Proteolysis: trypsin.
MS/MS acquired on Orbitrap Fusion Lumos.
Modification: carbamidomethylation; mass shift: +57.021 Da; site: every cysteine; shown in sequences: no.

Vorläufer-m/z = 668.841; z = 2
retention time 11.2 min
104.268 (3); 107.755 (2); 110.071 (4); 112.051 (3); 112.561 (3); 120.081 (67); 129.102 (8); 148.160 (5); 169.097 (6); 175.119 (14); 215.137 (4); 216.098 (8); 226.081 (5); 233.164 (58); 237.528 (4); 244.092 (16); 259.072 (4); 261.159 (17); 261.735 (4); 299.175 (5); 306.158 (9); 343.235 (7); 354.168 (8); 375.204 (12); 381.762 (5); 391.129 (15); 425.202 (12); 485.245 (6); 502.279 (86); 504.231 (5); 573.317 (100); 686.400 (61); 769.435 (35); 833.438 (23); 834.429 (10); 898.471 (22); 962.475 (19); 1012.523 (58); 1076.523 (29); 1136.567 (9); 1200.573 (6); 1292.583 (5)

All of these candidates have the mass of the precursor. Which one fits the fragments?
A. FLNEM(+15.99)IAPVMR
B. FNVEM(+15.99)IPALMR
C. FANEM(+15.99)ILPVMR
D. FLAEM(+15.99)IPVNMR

The answer is A, FLNEM(+15.99)IAPVMR. b and y ions matched in the spectrum: 10 for A, 2 for B, 3 for C and 4 for D.

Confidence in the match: almost certain, 99%
Identified fragments: imm F 120.081, internal AP 169.097, y1 175.119, internal NE-CO 216.098, internal NE-H2O 226.081, a2 233.164, internal NE 244.092, b2 261.159, y2 306.158, b3 375.204, internal NEM(+15.99) 391.129, y4 502.279, y5 573.317, y6 686.400, y7-CH4SO 769.435, y7 833.438, y8 962.475, y9-CH4SO 1012.523, y9 1076.523